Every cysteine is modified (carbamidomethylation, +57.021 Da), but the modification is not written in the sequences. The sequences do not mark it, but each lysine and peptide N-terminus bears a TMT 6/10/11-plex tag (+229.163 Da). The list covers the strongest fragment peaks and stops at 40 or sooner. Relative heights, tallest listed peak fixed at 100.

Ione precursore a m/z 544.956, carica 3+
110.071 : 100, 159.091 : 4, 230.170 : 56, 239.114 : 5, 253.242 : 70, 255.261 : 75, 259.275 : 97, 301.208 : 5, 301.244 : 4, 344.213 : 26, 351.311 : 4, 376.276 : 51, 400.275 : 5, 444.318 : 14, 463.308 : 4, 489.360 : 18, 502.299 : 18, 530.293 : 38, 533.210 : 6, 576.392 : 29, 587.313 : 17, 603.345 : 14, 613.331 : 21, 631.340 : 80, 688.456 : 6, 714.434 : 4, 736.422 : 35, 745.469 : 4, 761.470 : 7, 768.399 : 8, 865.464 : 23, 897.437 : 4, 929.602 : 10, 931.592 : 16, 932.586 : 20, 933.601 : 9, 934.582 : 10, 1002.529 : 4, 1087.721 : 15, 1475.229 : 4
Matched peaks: 376.276: y1 +K; 489.360: y2 +I; 576.392: y3 +S; 736.422: y4 +C; 865.464: y5 +E; 1002.529: y6 +H; 344.213: b1 +N; 530.293: b2 +W; 631.340: b3 +T; 768.399: b4 +H; 897.437: b5 +E; 613.331: b3-H2O; 502.299: a2; 603.345: a3; 239.114: int. TH; 110.071: immonium H; 159.091: immonium W; 230.170: whole tag
Best candidate: NWTHECSIK [near certain]
Modified residues: only the fixed ones | Formula: C66[13C]8H115N17[15N]2O20S | Monoisotopic mass: 1631.8496 Da | Share of listed intensity explained: 57% | Backbone bonds with an ion: 8 of 8 | Measured neutral mass: 1631.846 Da | Residues whose order the peaks leave open: none

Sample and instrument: Organism of origin: Mytilus galloprovincialis. The sample: run type: fraction series; material: gills; mixed conditions: control, solvent control (acetone) and TDCPP 10 µg/L at 7 and 28 days; extract: high pH reversed-phase peptide fraction; fraction: fraction 7. Proteins were subjected to digestion with trypsin. Data acquired on LTQ Orbitrap Elite.